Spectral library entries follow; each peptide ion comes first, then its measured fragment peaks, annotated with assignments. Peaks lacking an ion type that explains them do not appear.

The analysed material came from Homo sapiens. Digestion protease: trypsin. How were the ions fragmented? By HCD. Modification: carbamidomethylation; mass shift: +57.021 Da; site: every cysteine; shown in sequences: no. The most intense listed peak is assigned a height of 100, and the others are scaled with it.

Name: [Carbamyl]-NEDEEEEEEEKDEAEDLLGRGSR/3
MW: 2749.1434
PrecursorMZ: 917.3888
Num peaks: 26
102.055 70 imm E
158.056 77 b1
241.082 54 int. EE-H2O
245.077 39 int. ED
259.092 57 int. EE
374.119 28 int. EDE
379.735 52 y7^2
385.099 58 b3-NH3
402.126 27 b3
514.142 26 b4-NH3
601.810 48 y11^2
659.323 31 y12^2
723.371 49 y13^2
758.463 48 y7
787.892 42 y14^2
852.414 59 y15^2
972.452 30 y17-H2O^2
972.952 42 y17-NH3^2
981.457 85 y17^2
1036.972 40 y18-H2O^2
1045.977 100 y18^2
1101.493 36 y19-H2O^2
1110.499 75 y19^2
1175.021 35 y20^2
1175.522 68 y20^2 M+1
1232.533 62 y21^2
Confidence in the match: confident, 99%